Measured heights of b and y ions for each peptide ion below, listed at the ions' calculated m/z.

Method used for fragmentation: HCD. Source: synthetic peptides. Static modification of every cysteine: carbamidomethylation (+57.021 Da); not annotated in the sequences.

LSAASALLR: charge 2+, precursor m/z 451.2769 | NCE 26
[175.119,7] "y1+"; [201.123,49] "b2+"; [272.160,12] "b3+"; [280.182,1] "y5++"; [288.203,5] "y2+"; [315.700,2] "y6++"; [343.198,8] "b4+"; [351.219,2] "y7++"; [394.735,4] "y8++"; [401.287,9] "y3+";
[430.230,2] "b5+"; [472.324,17] "y4+"; [501.267,2] "b6+"; [559.356,58] "y5+"; [630.393,48] "y6+"; [701.430,100] "y7+"; [788.462,65] "y8+"

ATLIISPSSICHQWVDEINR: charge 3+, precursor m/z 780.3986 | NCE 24
[173.092,5] "b2+"; [175.119,5] "y1+"; [286.176,25] "b3+"; [289.162,1] "y2+"; [399.260,32] "b4+"; [402.246,1] "y3+"; [512.344,8] "b5+"; [531.289,5] "y4+"; [598.794,1] "y9++"; [599.376,4] "b6+";
[646.315,3] "y5+"; [678.809,1] "y10++"; [735.351,1] "y11++"; [745.384,1] "y6+"; [778.867,3] "y12++"; [822.383,4] "y13++"; [870.910,58] "y14++"; [914.426,96] "y15++"; [931.463,3] "y7+"; [970.968,100] "y16++";
[1027.510,28] "y17++"; [1059.522,2] "y8+"; [1084.052,8] "y18++"; [1196.581,2] "y9+"; [1356.611,2] "y10+"; [1469.695,1] "y11+"; [1740.812,1] "y14+"

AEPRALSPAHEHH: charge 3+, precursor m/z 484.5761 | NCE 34
[156.077,100] "y1+"; [201.087,26] "b2+"; [227.624,1] "b4++"; [280.122,26] "y4++"; [293.136,22] "y2+"; [315.641,3] "y5++"; [319.685,1] "b6++"; [363.201,2] "b7++"; [364.167,24] "y6++"; [407.683,4] "y7++";
[411.727,3] "b8++"; [422.178,20] "y3+"; [454.241,4] "b4+"; [499.744,1] "y9++"; [515.775,11] "b10++"; [559.237,26] "y4+"; [577.794,1] "y10++"; [580.296,16] "b11++"; [626.321,40] "y11++"; [630.274,16] "y5+";
[638.362,11] "b6+"; [648.826,9] "b12++"; [690.842,2] "y12++"; [725.394,37] "b7+"; [727.327,14] "y6+"; [814.359,3] "y7+"; [822.447,1] "b8+"; [893.484,21] "b9+"; [998.480,1] "y9+"; [1030.543,4] "b10+";
[1159.585,7] "b11+"

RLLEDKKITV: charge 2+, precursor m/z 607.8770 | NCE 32
[118.086,2] "y1+"; [219.134,20] "y2+"; [383.277,5] "b3+"; [442.272,61] "b7++"; [460.313,5] "y4+"; [498.814,100] "b8++"; [512.319,8] "b4+"; [549.338,34] "b9++"; [588.408,5] "y5+"; [627.346,46] "b5+";
[755.441,40] "b6+"; [883.536,36] "b7+"; [996.620,10] "b8+"

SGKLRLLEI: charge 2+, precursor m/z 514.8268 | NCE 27
[132.102,25] "y1+"; [145.061,5] "b2+"; [261.145,10] "y2+"; [271.674,2] "b5++"; [273.156,6] "b3+"; [328.216,2] "b6++"; [374.229,3] "y3+"; [384.758,25] "b7++"; [386.240,8] "b4+"; [442.800,24] "y7++";
[449.279,100] "b8++"; [471.311,16] "y8++"; [487.313,1] "y4+"; [542.341,9] "b5+"; [643.414,18] "y5+"; [655.425,11] "b6+"; [756.498,44] "y6+"; [768.509,48] "b7+"; [884.593,6] "y7+"; [897.552,37] "b8+";
[941.614,1] "y8+"